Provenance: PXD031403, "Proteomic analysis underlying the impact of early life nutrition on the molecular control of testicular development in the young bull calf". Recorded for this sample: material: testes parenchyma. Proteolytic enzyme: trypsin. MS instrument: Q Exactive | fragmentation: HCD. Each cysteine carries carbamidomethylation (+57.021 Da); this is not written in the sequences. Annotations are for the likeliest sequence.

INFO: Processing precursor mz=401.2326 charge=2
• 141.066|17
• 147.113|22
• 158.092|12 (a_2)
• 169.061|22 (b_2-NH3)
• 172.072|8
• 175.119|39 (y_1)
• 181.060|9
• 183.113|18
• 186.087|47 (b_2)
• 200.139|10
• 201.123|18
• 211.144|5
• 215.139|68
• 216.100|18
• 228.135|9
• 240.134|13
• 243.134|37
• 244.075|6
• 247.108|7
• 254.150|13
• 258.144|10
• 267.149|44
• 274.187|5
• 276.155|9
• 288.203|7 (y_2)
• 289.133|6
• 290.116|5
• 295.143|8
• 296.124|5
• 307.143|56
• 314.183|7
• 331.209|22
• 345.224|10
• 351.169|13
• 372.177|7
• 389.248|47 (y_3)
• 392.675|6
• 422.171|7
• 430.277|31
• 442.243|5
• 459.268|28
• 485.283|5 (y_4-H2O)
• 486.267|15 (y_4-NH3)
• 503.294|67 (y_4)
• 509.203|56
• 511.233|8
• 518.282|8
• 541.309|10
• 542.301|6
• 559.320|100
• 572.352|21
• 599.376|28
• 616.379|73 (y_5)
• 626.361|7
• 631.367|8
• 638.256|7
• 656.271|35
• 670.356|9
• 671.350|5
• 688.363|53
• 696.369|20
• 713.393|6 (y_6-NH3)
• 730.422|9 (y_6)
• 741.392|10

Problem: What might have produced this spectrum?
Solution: ANLNTLR
Certainty: near certain